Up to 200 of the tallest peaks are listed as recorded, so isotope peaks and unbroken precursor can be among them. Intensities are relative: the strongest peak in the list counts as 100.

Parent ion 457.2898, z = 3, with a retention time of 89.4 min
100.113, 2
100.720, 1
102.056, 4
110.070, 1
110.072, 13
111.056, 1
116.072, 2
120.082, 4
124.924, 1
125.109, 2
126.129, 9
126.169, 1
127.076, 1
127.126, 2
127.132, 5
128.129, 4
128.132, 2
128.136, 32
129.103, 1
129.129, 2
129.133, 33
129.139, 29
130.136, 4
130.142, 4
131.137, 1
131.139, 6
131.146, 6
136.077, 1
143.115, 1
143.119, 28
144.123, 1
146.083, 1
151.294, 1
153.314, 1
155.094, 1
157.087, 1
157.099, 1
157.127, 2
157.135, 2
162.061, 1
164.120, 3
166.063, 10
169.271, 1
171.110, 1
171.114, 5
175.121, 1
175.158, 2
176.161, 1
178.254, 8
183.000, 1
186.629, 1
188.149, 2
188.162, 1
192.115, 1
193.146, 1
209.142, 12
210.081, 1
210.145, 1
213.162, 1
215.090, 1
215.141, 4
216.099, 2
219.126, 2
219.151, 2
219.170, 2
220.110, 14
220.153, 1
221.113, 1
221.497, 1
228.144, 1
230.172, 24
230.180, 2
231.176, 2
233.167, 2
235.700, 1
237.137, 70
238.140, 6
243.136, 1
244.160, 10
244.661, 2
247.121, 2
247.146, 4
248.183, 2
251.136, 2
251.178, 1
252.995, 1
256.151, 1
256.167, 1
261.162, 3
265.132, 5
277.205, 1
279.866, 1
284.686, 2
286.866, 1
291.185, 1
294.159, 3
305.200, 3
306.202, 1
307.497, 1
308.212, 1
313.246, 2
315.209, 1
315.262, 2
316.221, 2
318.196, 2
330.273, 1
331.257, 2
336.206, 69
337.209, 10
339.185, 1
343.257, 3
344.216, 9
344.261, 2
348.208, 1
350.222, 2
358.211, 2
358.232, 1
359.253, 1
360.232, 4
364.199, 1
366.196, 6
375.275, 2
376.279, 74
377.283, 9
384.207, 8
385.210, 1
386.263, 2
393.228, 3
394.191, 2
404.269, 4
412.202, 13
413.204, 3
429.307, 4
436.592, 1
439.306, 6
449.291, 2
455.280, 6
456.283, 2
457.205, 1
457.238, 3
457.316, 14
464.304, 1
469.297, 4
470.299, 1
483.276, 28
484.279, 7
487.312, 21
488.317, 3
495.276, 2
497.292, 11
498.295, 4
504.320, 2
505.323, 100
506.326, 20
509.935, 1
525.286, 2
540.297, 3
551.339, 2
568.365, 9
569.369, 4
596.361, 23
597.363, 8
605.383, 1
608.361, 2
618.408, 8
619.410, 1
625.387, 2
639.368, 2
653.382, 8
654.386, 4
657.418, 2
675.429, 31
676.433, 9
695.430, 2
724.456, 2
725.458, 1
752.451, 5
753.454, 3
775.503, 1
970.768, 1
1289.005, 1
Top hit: VHVFLVGLEK[+229.1629]
Probability correct: 99%
Competing matches: none found
PTMs: a TMT 6/10/11-plex tag on K10; Matched intensity: 77%; Protein: 4Fe-4S ferredoxin-type domain-containing protein (Dhaf_3083, B8G045); Protein positions: 229-238; Protein's organism: Desulfitobacterium hafniense; Precursor neutral mass: 1368.848 Da
Fragment ions: 376.279 -> y1; 505.323 -> y2; 618.408 -> y3; 675.429 -> y4; 237.137 -> b2; 336.206 -> b3; 483.276 -> b4; 596.361 -> b5; 695.430 -> b6; 752.451 -> b7; 359.253 -> y1-NH3; 487.312 -> y2-H2O; 244.160 -> y2-H2O^2+; 657.418 -> y4-H2O; 219.126 -> b2-H2O; 318.196 -> b3-H2O; 209.142 -> a2; 308.212 -> a3; 455.280 -> a4; 568.365 -> a5; 724.456 -> a7; 129.103 -> internal-VG-CO; 143.119 -> internal-GL-CO; 157.099 -> internal-VG; 171.114 -> internal-GL; 213.162 -> internal-LV; 215.141 -> internal-LE-CO; 219.151 -> internal-VF-CO; 233.167 -> internal-FL-CO; 243.136 -> internal-LE; 247.146 -> internal-VF; 261.162 -> internal-FL; 360.232 -> internal-VFL; 384.207 -> internal-HVF; 497.292 -> internal-HVFL; 102.056 -> immonium E; 110.072 -> immonium H; 120.082 -> immonium F; 230.172 -> cleaved tag; 126.129 -> reporter ion; 127.126 -> reporter ion; 127.132 -> reporter ion; 128.129 -> reporter ion; 128.132 -> reporter ion; 128.136 -> reporter ion; 129.129 -> reporter ion; 129.133 -> reporter ion; 129.139 -> reporter ion; 130.136 -> reporter ion; 130.142 -> reporter ion; 131.137 -> reporter ion; 131.139 -> reporter ion; 131.146 -> reporter ion; 144.123 -> internal-GL-CO isotope; 210.145 -> a2 isotope; 231.176 -> cleaved tag isotope; 238.140 -> b2 isotope; 244.661 -> y2-H2O^2+ isotope; 337.209 -> b3 isotope; 377.283 -> y1 isotope; 385.210 -> internal-HVF isotope; 456.283 -> a4 isotope; 484.279 -> b4 isotope; 488.317 -> y2-H2O isotope; 498.295 -> internal-HVFL isotope; 506.326 -> y2 isotope; 569.369 -> a5 isotope; 597.363 -> b5 isotope; 619.410 -> y3 isotope; 676.433 -> y4 isotope; 725.458 -> a7 isotope; 753.454 -> b7 isotope

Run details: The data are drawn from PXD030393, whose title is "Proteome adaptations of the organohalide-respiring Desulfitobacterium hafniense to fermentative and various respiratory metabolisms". The sample derives from Desulfitobacterium hafniense DCB-2. Recorded for this sample: strain: DCB-2; material: cells; extract: OFF-Gel peptide fraction; fraction: 08. Cleavage enzyme: trypsin. Fragmentation was carried out by HCD, with Orbitrap Fusion Lumos as the instrument.